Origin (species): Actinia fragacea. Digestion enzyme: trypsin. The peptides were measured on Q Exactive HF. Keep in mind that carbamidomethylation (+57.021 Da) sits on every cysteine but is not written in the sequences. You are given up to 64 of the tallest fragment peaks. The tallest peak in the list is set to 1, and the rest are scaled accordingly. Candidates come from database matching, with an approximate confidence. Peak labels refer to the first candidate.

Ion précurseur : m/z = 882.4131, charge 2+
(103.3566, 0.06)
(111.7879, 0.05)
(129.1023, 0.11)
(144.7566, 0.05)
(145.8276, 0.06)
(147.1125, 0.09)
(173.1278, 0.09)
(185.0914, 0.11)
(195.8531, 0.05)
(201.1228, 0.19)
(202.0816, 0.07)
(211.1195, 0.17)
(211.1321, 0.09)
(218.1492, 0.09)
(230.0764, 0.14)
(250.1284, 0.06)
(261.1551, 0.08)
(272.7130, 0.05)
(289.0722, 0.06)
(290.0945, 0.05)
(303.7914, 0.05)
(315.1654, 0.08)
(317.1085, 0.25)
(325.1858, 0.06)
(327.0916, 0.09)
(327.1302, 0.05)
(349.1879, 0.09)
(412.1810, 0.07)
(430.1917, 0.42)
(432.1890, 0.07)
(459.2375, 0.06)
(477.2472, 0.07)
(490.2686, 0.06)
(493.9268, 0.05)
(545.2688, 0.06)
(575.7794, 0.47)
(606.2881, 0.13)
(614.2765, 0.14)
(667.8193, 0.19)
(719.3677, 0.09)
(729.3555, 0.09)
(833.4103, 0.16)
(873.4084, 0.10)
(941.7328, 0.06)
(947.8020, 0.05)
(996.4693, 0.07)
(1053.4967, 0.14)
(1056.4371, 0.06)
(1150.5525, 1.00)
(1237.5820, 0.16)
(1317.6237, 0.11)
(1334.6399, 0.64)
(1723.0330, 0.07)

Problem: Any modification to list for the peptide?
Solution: Modifications to report: none.

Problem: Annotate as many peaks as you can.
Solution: 129.1023 is y_1-H2O, 147.1125 is y_1, 173.1278 is a_2, 185.0914 is int(PS), 201.1228 is b_2, 202.0816 is int(SN), 218.1492 is y_2, 230.0764 is int(ND), 315.1654 is b_3, 317.1085 is int(SND), 327.1302 is int(NDP), 349.1879 is y_3, 412.1810 is b_4-H2O, 430.1917 is b_4, 432.1890 is int(PGYN), 459.2375 is y_4-H2O, 477.2472 is y_4, 545.2688 is int(PGYNI), 575.7794 is y_10^2, 606.2881 is y_5, 614.2765 is b_6, 667.8193 is y_12^2, 719.3677 is y_6, 833.4103 is y_7, 873.4084 is prec-H2O^2, 996.4693 is y_8, 1053.4967 is y_9, 1150.5525 is y_10, 1237.5820 is y_11, 1334.6399 is y_12

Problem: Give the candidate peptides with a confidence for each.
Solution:
1. LSNDPSPGYNIEQMAK, 0.99

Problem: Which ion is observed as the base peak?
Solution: At m/z 1150.5525: y_10, corresponding to the last 10 residues (PGYNIEQMAK), charge 1+.